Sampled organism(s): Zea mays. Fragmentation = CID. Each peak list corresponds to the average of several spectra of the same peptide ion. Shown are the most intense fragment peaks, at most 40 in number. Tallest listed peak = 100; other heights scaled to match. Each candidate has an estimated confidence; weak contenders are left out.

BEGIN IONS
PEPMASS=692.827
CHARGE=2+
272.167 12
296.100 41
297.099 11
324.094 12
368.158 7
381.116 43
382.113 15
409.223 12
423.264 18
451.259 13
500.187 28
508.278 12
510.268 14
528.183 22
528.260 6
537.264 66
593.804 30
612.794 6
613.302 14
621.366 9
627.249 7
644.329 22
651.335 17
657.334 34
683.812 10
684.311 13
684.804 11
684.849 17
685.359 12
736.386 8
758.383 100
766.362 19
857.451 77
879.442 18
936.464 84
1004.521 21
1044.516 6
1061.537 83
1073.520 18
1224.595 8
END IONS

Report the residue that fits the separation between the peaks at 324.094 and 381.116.
Gap 57.022: glycine (G), residue mass 57.021.

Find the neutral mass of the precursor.
1383.639 Da = 2 × (m/z − 1.00728).

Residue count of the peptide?
Number of residues: 11.

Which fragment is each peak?
| m/z | ion |
|---|---|
| 272.167 | y2 |
| 296.100 | a2 |
| 297.099 | a2 M+1 |
| 324.094 | b2 |
| 368.158 | internal-YGF |
| 381.116 | b3 |
| 382.113 | b3 M+1 |
| 409.223 | y3 |
| 500.187 | a4 |
| 510.268 | y4 |
| 528.183 | b4 |
| 612.794 | y10^2 |
| 627.249 | b5 |
| 657.334 | y5 |
| 683.812 | parent-H2O^2 |
| 684.311 | parent-NH3^2 |
| 684.804 | parent-NH3^2 M+1 |
| 758.383 | y6 |
| 857.451 | y7 |
| 1004.521 | y8 |
| 1044.516 | y9-NH3 |
| 1061.537 | y9 |
| 1224.595 | y10 |

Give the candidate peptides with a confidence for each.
{"C(+57.02)YGFVTFTHPR": "99%"}

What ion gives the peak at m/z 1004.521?
The identity of the m/z 1004.521 peak is y8: the last 8 residues (FVTFTHPR), charge 1+.